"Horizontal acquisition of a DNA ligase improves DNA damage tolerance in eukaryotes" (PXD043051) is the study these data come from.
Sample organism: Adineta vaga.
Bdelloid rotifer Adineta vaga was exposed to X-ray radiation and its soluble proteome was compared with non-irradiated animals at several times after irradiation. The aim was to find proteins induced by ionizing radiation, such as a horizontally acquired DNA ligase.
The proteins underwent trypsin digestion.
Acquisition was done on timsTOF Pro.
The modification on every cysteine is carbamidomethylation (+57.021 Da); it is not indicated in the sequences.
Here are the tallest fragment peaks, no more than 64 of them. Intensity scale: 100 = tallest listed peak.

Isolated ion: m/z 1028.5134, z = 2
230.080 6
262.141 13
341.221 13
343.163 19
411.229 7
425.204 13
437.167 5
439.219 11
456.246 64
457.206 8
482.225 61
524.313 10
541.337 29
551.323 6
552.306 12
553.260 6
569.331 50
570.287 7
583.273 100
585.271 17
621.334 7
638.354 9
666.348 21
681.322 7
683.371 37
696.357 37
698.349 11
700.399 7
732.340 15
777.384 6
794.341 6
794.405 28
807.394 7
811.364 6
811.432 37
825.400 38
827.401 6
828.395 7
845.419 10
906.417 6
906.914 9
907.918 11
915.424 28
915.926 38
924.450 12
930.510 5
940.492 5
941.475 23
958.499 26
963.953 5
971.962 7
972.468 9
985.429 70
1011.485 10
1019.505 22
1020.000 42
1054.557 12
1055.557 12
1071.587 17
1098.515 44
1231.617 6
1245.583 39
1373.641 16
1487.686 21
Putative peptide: LLNDLNQFLCEITGYDK
Probability correct: 99%
Calculated mass: 2054.9983 Da | Precursor mass error: +6.8 ppm | Measured neutral mass: 2055.012 Da | Residues whose order the peaks leave open: D16-K17
Peak identities:
  262.141 y2
  425.204 y3
  482.225 y4
  583.273 y5
  696.357 y6
  825.400 y7
  985.429 y8
  1098.515 y9
  1245.583 y10
  1373.641 y11
  1487.686 y12
  915.424 y15++
  971.962 y16++
  341.221 b3
  456.246 b4
  569.331 b5
  683.371 b6
  811.432 b7
  958.499 b8
  1071.587 b9
  1231.617 b10
  807.394 y7-H2O
  906.417 y15-H2O++
  906.914 y15-NH3++
  439.219 b4-NH3
  551.323 b5-H2O
  552.306 b5-NH3
  666.348 b6-NH3
  794.405 b7-NH3
  940.492 b8-H2O
  941.475 b8-NH3
  1054.557 b9-NH3
  541.337 a5
  930.510 a8
  1019.505 parent-H2O++
  1020.000 parent-NH3++
  230.080 int(ND)
  343.163 int(LND)
  437.167 int(TGYD)
  457.206 int(NDLN)
  915.926 y15++ 13C
  972.468 y16++ 13C
  1055.557 b9-NH3 13C